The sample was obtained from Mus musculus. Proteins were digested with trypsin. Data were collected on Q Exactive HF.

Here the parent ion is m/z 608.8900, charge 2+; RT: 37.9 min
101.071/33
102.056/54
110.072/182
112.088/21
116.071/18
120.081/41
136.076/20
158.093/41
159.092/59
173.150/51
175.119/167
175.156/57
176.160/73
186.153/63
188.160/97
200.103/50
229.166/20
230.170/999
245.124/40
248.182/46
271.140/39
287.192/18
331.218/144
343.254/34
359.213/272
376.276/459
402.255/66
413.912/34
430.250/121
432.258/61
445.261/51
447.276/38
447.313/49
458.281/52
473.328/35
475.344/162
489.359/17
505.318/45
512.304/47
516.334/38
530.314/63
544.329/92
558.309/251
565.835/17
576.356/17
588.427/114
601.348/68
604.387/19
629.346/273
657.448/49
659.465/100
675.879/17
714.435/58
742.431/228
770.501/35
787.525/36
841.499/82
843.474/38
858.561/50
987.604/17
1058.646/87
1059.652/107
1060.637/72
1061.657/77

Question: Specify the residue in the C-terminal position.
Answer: Residue: lysine (K).

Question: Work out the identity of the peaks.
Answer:
  376.276 y1
  475.344 y2
  588.427 y3
  659.465 y4
  787.525 y5
  858.561 y6
  359.213 b1
  430.250 b2
  558.309 b3
  629.346 b4
  742.431 b5
  841.499 b6
  770.501 y5-NH3
  331.218 a1
  402.255 a2
  530.314 a3
  601.348 a4
  714.435 a5
  200.103 int AQ
  271.140 int AQA
  101.071 imm. Q
  102.056 imm. E
  230.170 intact tag

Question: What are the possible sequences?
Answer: [TMT6plex]-EAQALVK[TMT6plex] - 99%

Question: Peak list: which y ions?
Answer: y1, y2, y3, y4, y5 and y6.

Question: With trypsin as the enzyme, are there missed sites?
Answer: It has none.

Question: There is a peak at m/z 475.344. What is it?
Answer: The ion at m/z 475.344 is y2, corresponding to the last 2 residues (VK), charge 1+.